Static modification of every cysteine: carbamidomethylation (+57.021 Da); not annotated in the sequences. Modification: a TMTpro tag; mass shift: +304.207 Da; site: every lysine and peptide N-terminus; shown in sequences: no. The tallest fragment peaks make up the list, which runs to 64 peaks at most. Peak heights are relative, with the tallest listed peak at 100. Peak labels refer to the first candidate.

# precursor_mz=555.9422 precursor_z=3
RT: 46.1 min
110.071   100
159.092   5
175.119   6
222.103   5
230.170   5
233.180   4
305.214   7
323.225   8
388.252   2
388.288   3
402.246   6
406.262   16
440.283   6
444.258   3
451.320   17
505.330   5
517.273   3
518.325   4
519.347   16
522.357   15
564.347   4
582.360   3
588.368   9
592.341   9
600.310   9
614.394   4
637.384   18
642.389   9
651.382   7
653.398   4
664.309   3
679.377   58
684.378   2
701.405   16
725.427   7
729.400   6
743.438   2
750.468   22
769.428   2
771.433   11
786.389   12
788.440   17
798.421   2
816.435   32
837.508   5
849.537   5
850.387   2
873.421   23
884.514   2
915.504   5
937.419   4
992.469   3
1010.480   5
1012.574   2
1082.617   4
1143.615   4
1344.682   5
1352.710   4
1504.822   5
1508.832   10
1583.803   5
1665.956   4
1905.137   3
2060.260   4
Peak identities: 175.119: y1 +R, 402.246: y3 +NI, 517.273: y4 +D, 664.309: y5 +M(+15.99), 850.387: y6 +W, 937.419: y7 +S, 406.262: b1 +T, 592.341: b2 +W, 729.400: b3 +H, 816.435: b4 +S, 600.310: y5-CH4SO, 786.389: y6-CH4SO, 873.421: y7-CH4SO, 1010.480: y8-CH4SO, 798.421: b4-H2O, 564.347: a2, 701.405: a3, 788.440: a4, 110.071: imm H, 159.092: imm W, 305.214: intact tag
Plausible peptides:
  TWHSWM(+15.99)DNIR (99%)
Modifications: oxidation on M6
Formula: C68[13C]7H109N19[15N]2O20S
Precursor error: -0.4 ppm
Bond coverage: 8 of 9
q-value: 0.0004
Neutral mass: 1664.805 Da
Order not fixed by the main ion series: N8-I9
Probably co-isolated: VTHELQAMK (3+, m/z 555.66): 451.320: y1, 505.330: b2, 582.360: y2, 642.389: b3, 653.398: y3, 771.433: b4, 884.514: b5, 1012.574: b6

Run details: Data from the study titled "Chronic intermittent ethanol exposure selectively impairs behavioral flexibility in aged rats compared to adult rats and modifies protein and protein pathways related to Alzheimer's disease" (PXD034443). Species sampled: Rattus norvegicus. Conditions of this sample: material: hippocampus; time: aged (70 weeks old at start); tmt mix: ethanol gavage and water gavage rats; fraction: 6. Enzyme used for proteolysis: trypsin. Analysis was carried out on Q Exactive HF.